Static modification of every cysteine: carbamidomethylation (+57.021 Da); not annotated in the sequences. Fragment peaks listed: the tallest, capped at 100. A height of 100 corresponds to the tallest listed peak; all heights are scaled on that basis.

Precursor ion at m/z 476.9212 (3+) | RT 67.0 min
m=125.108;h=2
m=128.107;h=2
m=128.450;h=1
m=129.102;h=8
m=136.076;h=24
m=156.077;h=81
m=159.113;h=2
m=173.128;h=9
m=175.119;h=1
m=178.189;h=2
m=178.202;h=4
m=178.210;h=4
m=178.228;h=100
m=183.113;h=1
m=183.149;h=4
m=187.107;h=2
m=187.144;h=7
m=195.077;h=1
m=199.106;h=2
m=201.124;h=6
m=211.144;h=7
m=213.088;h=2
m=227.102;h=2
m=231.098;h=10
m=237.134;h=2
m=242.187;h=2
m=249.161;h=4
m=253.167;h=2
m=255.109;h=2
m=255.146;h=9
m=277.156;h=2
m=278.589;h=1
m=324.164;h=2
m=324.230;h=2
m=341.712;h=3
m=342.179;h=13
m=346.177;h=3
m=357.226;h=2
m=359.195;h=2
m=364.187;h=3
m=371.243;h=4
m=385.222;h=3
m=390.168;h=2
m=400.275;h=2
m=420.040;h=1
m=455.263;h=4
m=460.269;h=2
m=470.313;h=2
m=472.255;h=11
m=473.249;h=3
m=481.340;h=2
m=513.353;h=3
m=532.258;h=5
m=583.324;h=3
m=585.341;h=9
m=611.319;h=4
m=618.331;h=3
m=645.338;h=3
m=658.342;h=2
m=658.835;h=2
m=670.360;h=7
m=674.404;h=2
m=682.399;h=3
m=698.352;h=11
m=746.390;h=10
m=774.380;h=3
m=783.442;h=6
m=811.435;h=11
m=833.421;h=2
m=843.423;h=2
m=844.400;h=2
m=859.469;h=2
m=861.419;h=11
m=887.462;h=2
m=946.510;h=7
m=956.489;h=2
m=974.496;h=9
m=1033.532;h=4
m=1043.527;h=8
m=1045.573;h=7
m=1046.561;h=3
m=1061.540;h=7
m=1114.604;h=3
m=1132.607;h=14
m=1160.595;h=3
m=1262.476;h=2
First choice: LSLRDPEYISVH
Confidence: 99%
Elemental formula: C64H101N17O20; Precursor error: +0.6 ppm; Explained intensity: 42%; Bond coverage: 10 of 11; Neutral mass: 1427.742 Da; Peptide ends: one end was not made by the enzyme
Marked peaks: 156.08 y1 +H, 255.15 y2 +V, 342.18 y3 +S, 455.26 y4 +I, 618.33 y5 +Y, 658.34 y11++, 201.12 b2 +LS, 470.31 b4 +LR, 585.34 b5 +D, 682.40 b6 +P, 811.44 b7 +E, 974.50 b8 +Y, 237.13 y2-H2O, 324.16 y3-H2O, 183.11 b2-H2O, 956.49 b8-H2O, 173.13 a2, 783.44 a7, 946.51 a8, 346.18 int. YIS-H2O, 357.23 int. SLR, 364.19 int. YIS, 385.22 int. LRD, 390.17 int. PEY, 472.26 int. SLRD, 136.08 imm. Y

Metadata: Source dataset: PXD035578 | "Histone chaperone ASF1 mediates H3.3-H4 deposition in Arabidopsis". Biological source: Arabidopsis thaliana. Experimental condition: strain: Col-0; method: IP-MS, 140 min gradient, Orbitrap. The proteins were cleaved with trypsin. Fragment ions were generated by HCD.